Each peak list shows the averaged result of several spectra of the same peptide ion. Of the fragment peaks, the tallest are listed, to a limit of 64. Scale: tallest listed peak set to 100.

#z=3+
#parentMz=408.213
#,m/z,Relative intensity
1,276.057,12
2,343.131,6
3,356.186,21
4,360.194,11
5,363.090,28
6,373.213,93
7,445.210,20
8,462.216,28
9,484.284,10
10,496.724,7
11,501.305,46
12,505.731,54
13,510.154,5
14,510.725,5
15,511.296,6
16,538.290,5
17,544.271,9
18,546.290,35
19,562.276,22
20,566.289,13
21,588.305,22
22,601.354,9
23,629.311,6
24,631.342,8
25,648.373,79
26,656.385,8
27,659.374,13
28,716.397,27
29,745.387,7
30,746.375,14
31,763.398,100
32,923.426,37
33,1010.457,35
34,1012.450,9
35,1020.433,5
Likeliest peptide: VLSC[Carbamidomethyl]DFKPTR
Match confidence: 99%
Molecular formula: C53H87N15O16S; Calculated monoisotopic mass: 1221.6176 Da; Explained intensity: 74%; Bonds covered: 7 of 9; Residues whose order the peaks leave open: P8-R10
Matched peaks:
mz,ion
373.213,y3
501.305,y4
648.373,y5
763.398,y6
923.426,y7
462.216,y7^2+
1010.457,y8
505.731,y8^2+
562.276,y9^2+
356.186,y3-NH3
484.284,y4-NH3
631.342,y5-NH3
745.387,y6-H2O
746.375,y6-NH3
496.724,y8-H2O^2+
276.057,int C[Carbamidomethyl]D
363.090,int SC[Carbamidomethyl]D
510.154,int SC[Carbamidomethyl]DF

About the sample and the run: The sample was taken from Zea mays. These are CID spectra.